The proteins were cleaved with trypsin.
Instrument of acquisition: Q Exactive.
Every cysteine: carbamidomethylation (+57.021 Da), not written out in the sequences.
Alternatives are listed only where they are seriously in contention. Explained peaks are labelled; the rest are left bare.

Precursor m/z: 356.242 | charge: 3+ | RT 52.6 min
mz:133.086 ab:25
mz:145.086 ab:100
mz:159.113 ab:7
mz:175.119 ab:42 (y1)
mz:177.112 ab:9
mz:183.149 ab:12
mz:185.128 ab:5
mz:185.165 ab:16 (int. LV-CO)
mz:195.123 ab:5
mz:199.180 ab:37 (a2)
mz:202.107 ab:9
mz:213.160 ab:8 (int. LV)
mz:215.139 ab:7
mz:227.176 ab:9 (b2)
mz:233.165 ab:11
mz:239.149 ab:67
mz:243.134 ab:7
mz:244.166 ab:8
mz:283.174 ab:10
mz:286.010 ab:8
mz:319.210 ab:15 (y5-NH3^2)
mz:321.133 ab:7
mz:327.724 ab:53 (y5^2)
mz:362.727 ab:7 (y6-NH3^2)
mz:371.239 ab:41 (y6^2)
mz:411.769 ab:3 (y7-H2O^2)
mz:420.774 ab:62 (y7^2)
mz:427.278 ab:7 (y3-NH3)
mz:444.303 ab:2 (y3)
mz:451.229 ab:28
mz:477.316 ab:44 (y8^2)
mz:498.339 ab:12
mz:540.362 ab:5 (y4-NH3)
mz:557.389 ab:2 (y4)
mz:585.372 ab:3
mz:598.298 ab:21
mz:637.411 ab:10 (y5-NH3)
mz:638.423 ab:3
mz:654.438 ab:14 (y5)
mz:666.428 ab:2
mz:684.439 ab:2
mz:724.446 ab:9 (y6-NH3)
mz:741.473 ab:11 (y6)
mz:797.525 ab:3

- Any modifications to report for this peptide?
  The answer is no.

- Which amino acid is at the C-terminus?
  R (arginine).

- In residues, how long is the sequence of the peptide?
  It has 9 residues.

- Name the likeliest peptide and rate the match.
  ILVSPILRR [99%]

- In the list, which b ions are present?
  b2.